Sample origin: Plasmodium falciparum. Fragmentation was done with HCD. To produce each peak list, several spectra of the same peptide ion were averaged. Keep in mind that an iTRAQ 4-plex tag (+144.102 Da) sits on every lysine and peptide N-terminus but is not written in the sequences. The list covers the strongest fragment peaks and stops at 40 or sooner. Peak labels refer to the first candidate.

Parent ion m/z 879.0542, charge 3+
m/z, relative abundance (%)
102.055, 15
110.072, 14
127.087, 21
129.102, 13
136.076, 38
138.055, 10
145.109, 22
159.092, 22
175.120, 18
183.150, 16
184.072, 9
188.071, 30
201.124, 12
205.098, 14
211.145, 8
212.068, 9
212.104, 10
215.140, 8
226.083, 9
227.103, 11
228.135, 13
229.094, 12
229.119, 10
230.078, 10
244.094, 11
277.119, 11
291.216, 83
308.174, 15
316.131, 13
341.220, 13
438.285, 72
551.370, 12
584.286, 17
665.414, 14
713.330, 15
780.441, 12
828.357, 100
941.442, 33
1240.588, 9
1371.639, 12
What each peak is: 291.216 = y1, 438.285 = y2, 551.370 = y3, 665.414 = y4, 780.441 = y5, 308.174 = b1, 584.286 = b3, 713.330 = b4, 828.357 = b5, 941.442 = b6, 201.124 = int DI-CO, 226.083 = int EN-H2O, 228.135 = int NI, 229.094 = int NN, 229.119 = int DI, 230.078 = int DN, 244.094 = int EN, 277.119 = int FE, 102.055 = immonium E, 136.076 = immonium Y, 145.109 = intact tag
Candidate: YFEEDIFENNS(ph)NEDNIFK (secure, 99%)
Formula: C109[13C]6H164N25[15N]2O42P; Calculated monoisotopic mass: 2634.1407 Da; Intensity explained: 67%; Bond coverage: 10 of 17; Order not fixed by the main ion series: F2-E3, F7-E13